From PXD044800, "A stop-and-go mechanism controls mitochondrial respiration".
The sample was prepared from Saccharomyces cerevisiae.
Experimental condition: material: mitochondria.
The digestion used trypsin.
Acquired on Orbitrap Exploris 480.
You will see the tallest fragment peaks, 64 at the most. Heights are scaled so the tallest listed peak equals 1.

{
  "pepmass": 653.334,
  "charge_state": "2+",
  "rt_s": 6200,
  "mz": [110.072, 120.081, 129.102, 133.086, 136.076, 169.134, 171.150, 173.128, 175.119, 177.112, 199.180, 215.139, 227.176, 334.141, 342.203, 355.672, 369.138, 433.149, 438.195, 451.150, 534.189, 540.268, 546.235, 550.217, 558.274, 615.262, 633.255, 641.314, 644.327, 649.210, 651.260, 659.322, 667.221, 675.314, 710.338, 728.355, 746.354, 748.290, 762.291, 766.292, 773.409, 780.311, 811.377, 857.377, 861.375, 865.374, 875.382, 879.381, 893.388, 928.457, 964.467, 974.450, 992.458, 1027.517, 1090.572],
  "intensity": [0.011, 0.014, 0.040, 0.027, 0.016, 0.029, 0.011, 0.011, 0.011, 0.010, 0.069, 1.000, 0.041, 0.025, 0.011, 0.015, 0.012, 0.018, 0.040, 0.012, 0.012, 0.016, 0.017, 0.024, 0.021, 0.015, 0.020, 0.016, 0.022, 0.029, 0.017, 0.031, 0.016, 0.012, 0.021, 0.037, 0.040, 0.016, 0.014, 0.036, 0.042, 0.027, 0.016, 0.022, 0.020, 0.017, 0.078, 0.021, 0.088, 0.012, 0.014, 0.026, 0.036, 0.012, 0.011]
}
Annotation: 199.180 a2 | 215.139 y2 | 227.176 b2 | 334.141 internal SM(ox)V | 342.203 b3 | 451.150 internal DTSM(ox) | 540.268 b5-H2O | 558.274 b5 | 641.314 b6-H2O | 644.327 precursor-H2O^2+ | 659.322 b6 | 746.354 b7 | 875.382 b8-H2O | 893.388 b8 | 928.457 b9-CH4SO | 964.467 y9 | 974.450 b9-H2O | 992.458 b9
Best hit: LLDTDTSM(ox)VVPV
Estimated confidence: 99%
Modified residues: oxidation on M8
Molecular formula: C56H96N12O21S
Intensity explained: 68%
Backbone bonds with an ion: 8 of 11
Protein: Cytochrome c oxidase subunit 2 (COX2, P00410)
Protein positions: 160-171
Peptide ends: one end was not made by the enzyme
Residues the ladder does not order: T4-D5, P11-V12